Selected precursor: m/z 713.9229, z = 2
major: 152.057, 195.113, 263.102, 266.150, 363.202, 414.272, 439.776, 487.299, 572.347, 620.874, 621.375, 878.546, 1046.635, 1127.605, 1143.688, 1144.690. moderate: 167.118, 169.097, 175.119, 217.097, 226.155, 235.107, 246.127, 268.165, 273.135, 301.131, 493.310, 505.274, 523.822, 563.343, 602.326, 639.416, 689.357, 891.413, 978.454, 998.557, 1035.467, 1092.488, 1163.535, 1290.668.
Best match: VSPPPAPAAPKPAVK 0.90
Modifications: none | Molecular formula: C67H111N17O17 | Calculated monoisotopic mass: 1425.8344 Da | Share of listed intensity explained: 67% | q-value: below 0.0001 | Protein's organism: Ruegeria pomeroyi
Annotation: 414.272 is y4, 639.416 is y6, 878.546 is y9, 439.776 is y9++, 1046.635 is y11, 523.822 is y11++, 1143.688 is y12, 572.347 is y12++, 620.874 is y13++, 169.097 is b2-H2O, 266.150 is b3-H2O, 363.202 is b4-H2O, 167.118 is int. PP-CO, 195.113 is int. PP, 226.155 is int. PK, 268.165 is int. PAV, 493.310 is int. PKPAV, 505.274 is int. PPAPAA, 621.375 is y13++ M+1, 1144.690 is y12 M+1
Apparently also in the isolation window: FDAGGSSDSDGAIAR, 2+, precursor 713.32. Ions: 175.119 is y1, 263.102 is b2, 487.299 is y5, 602.326 is y6, 689.357 is y7, 891.413 is y9, 978.454 is y10, 1035.467 is y11, 1092.488 is y12, 1163.535 is y13

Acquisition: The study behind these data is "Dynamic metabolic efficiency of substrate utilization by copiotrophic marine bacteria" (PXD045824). The study covers Alteromonas macleodii and Ruegeria pomeroyi DSS-3. Conditions of this sample: strain: DSS-3; material: cells; medium: glucose + acetate. The protease here was trypsin. Instrument: Orbitrap Fusion.